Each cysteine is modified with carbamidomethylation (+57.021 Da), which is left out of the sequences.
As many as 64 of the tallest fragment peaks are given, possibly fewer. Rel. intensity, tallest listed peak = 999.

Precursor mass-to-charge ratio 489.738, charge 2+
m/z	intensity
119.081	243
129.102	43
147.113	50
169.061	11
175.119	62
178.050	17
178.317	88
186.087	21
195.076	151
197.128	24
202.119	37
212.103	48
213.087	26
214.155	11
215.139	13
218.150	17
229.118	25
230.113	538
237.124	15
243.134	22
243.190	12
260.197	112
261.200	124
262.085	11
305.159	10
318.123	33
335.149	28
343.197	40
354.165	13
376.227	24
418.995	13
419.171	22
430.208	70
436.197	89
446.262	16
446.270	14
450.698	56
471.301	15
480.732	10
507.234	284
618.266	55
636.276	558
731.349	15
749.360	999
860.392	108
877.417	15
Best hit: TQIEATCR
Assignment confidence: 0.99
Other possibilities: none close
Mods: only the fixed ones; Molecular formula: C38H67N13O15S; Theoretical neutral mass: 977.4600 Da; Explained intensity: 73%; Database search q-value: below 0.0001; Measured neutral mass: 977.461 Da; Order not shown by the fragments: none
What each peak is: 175.119 -> y1; 202.119 -> a2; 212.103 -> b2-H2O; 213.087 -> b2-NH3; 215.139 -> int IE-CO; 230.113 -> b2; 243.134 -> int IE; 262.085 -> int TC; 318.123 -> y2-NH3; 335.149 -> y2; 343.197 -> b3; 419.171 -> y3-NH3; 430.208 -> y7-H2O²⁺; 436.197 -> y3; 480.732 -> parent-H2O²⁺; 507.234 -> y4; 618.266 -> y5-H2O; 636.276 -> y5; 731.349 -> y6-H2O; 749.360 -> y6; 860.392 -> y7-NH3; 877.417 -> y7

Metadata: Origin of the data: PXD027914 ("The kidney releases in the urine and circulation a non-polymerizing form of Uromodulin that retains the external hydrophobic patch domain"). Sample conditions: organism: Homo sapiens; method: Orbitrap Fusion Lumos, trypsin digest, EThcD. Proteins were digested with trypsin. The spectra were recorded with HCD fragmentation.